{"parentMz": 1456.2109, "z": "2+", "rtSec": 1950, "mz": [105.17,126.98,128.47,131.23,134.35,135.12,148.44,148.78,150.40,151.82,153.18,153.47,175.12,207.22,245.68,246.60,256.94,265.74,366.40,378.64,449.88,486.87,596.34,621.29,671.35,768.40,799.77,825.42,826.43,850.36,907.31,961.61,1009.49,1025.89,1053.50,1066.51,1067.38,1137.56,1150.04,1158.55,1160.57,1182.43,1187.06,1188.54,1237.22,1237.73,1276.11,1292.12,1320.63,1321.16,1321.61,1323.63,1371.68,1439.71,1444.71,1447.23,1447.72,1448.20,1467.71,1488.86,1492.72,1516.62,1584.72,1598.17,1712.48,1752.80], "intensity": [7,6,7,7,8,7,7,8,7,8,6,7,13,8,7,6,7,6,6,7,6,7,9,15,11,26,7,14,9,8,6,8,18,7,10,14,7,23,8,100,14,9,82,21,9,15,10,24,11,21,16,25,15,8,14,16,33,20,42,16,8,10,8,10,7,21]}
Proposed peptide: unassigned

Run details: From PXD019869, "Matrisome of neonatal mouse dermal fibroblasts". Derived from Mus musculus. Fibroblast-derived ECM decellularized (Triton X-100, ammonium hydroxide), solubilized in 8 M urea/DTT, deglycosylated, Lys-C/trypsin digested; nanoLC C18 120-min gradient, Orbitrap Velos Pro, data-dependent top-10 HCD. Sample conditions: material: extracellular matrix deposited by neonatal dermal fibroblasts; genotype: wild type; extract: decellularized matrix, urea solubilized, deglycosylated, Lys-C/trypsin digest. The sample was digested using trypsin. Analysis was carried out on LTQ Orbitrap Velos.